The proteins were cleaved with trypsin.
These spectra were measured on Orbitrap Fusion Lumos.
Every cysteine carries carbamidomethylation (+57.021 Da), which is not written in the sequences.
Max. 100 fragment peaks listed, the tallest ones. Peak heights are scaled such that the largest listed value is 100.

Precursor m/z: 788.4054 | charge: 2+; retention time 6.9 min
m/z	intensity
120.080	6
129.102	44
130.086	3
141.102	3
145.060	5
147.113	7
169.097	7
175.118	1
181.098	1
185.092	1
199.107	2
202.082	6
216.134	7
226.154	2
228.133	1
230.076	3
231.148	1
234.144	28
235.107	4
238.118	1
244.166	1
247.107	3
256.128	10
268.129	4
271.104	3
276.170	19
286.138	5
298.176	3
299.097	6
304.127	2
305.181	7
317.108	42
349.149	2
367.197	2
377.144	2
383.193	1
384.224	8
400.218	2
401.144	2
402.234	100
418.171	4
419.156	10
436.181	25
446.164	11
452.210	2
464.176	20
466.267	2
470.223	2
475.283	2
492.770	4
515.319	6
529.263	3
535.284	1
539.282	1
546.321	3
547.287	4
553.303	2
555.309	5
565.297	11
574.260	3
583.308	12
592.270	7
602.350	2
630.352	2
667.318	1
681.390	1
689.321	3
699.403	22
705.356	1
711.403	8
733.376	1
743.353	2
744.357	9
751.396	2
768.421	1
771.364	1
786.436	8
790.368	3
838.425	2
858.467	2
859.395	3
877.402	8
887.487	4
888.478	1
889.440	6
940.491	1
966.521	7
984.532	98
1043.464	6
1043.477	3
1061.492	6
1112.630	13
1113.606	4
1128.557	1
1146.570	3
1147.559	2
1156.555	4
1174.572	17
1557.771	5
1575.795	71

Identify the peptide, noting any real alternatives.
SGGDFKPTSPSLPASK
Probability correct: 0.99

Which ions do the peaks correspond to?
120.080  immonium F
129.102  y_1-H2O
130.086  y_1-NH3
141.102  int. PA-CO
145.060  b_2
147.113  y_1
169.097  int. PA
181.098  int. PT-H2O
185.092  int. SP
199.107  int. PT
202.082  b_3
216.134  y_2-H2O
226.154  int. KP
230.076  int. GGD
234.144  y_2
238.118  int. PAS-H2O
256.128  int. PAS
268.129  int. PTS-H2O
276.170  int. FK
286.138  int. PTS
298.176  int. PSL
299.097  b_4-H2O
305.181  y_3
317.108  b_4
377.144  int. GGDF
383.193  int. PTSP
384.224  y_4-H2O
402.234  y_4
436.181  a_5
446.164  b_5-H2O
464.176  b_5
466.267  int. PSLPA
470.223  int. PTSPS
492.770  y_10++
515.319  y_5
574.260  b_6-H2O
583.308  int. PTSPSL
592.270  b_6
602.350  y_6
630.352  y_12++
681.390  y_7-H2O
689.321  b_7
699.403  y_7
768.421  y_8-H2O
786.436  y_8
790.368  b_8
859.395  b_9-H2O
877.402  b_9
887.487  y_9
966.521  y_10-H2O
984.532  y_10
1043.477  b_11-H2O
1061.492  b_11
1112.630  y_11
1146.570  a_12
1156.555  b_12-H2O
1174.572  b_12
1575.795  p